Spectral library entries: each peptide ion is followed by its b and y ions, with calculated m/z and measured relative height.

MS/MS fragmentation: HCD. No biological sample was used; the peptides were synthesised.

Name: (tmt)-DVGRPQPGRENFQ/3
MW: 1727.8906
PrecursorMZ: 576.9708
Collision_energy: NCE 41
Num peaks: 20
147.076 41 y1
294.145 21 y2
329.198 63 b4++
345.197 66 b1
377.724 6 b5++
424.206 4 y7++
441.753 42 b6++
444.266 39 b2
490.280 4 b7++
501.287 38 b3
518.790 27 b8++
643.323 4 y11++
657.388 5 b4
661.362 10 b10++
692.858 82 y12++
750.353 15 y6
754.441 4 b5
847.406 100 y7
975.464 7 y8
1072.517 61 y9

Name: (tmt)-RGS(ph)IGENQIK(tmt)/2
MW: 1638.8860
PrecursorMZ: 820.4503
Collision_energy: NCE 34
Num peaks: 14
376.276 100 y1
386.271 49 b1
443.293 13 b2
489.360 27 y2
576.274 6 b8++
617.418 16 y3
723.375 2 b4
731.461 35 y4
860.504 7 y5
909.439 6 b6
917.525 34 y6
1023.482 3 b7
1030.609 27 y7
1151.541 3 b8

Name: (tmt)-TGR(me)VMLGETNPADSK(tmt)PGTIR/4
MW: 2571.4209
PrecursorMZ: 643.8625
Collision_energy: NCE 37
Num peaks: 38
175.119 42 y1
279.682 6 b3++
288.203 3 y2
329.216 2 b4++
331.218 8 b1
388.239 2 b2
389.251 2 y3
394.736 4 b5++
424.249 4 y10+++
450.795 2 y6++
451.278 4 b6++
479.789 3 b7++
494.311 100 y7++
543.325 29 y5
544.310 27 b8++
551.825 5 y8++
587.343 7 y9++
594.834 16 b9++
635.869 49 y10++
651.856 63 b10++
672.365 3 y17+++
677.375 23 b15+++
692.891 10 y11++
729.070 4 y18+++
735.900 6 b12++
743.415 14 y12++
748.077 5 y19+++
762.416 7 b18+++
793.414 34 b13++
800.110 15 b19+++
836.447 14 y14++
836.930 15 b14++
892.989 4 y15++
958.509 3 y16++
987.615 4 y7
1087.613 2 b8
1102.642 3 y8
1302.704 3 b10